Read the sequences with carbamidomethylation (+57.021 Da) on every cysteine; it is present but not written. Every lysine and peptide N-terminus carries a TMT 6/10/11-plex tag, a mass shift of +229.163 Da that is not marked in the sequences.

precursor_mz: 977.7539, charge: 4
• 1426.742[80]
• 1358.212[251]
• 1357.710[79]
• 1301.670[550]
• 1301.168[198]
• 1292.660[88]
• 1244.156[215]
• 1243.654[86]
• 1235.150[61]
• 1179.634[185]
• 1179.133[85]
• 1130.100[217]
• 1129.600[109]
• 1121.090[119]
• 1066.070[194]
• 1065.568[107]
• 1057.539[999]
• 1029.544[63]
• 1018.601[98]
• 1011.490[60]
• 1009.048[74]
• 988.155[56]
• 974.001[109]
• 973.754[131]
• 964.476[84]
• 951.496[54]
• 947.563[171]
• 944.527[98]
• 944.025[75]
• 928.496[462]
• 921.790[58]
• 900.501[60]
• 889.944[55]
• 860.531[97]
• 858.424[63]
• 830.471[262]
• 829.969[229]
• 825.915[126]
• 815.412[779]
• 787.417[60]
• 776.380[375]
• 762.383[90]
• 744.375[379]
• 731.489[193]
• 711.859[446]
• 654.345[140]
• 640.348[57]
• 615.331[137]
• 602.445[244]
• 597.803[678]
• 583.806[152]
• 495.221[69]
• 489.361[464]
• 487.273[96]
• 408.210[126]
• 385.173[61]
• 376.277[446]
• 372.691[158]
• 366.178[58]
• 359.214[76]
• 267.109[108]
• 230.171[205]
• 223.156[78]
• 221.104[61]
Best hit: EQQEAIEHIDEVQNEIDRLNEQASEEILK
Est. probability: 0.99
Competing matches: none
Mods: only the fixed ones
Chemical formula: C160[13C]8H273N43[15N]2O61
Calculated monoisotopic mass: 3906.9853 Da
Matched intensity: 85%
Bonds covered: 22 of 28
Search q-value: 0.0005
Order not fixed by the main ion series: N14-E15, I16-D17, R18-Q22
Fragment ions:
376.277	y1 +K
489.361	y2 +L
602.445	y3 +I
731.489	y4 +E
860.531	y5 +E
947.563	y6 +S
1018.601	y7 +A
829.969	y12(2+)
944.025	y14(2+) +ID
1065.568	y16(2+) +NE
1129.600	y17(2+) +Q
1179.133	y18(2+) +V
1243.654	y19(2+) +E
1301.168	y20(2+) +D
1357.710	y21(2+) +I
359.214	b1 +E
487.273	b2 +Q
615.331	b3 +Q
744.375	b4 +E
815.412	b5 +A
928.496	b6 +I
1057.539	b7 +E
597.803	b8(2+) +H
654.345	b9(2+) +I
711.859	b10(2+) +D
776.380	b11(2+) +E
825.915	b12(2+) +V
889.944	b13(2+) +Q
1011.490	b15(2+) +NE
1121.090	y17-17(2+)
1235.150	y19-17(2+)
1292.660	y20-17(2+)
787.417	a5
900.501	a6
1029.544	a7
267.109	internal-EH
366.178	internal-HID
495.221	internal-EHID
230.171	cleaved tag
830.471	y12(2+)+i
944.527	y14(2+)+i
1066.070	y16(2+)+i
1130.100	y17(2+)+i
1179.634	y18(2+)+i
1244.156	y19(2+)+i
1301.670	y20(2+)+i

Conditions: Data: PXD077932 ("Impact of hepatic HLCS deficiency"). Sample from Mus musculus. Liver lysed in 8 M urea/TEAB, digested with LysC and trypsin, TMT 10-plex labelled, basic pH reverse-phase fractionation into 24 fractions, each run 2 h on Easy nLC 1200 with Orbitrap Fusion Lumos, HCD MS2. Recorded for this sample: run type: fraction series; material: liver; genotype: Hlcs floxed; time: 24 h fasted; tmt mix: eGFP-injected control and iCre-injected Hlcs liver knockout; fraction: 22. Proteins were proteolysed with trypsin. Run on Orbitrap Fusion Lumos, fragmented with HCD.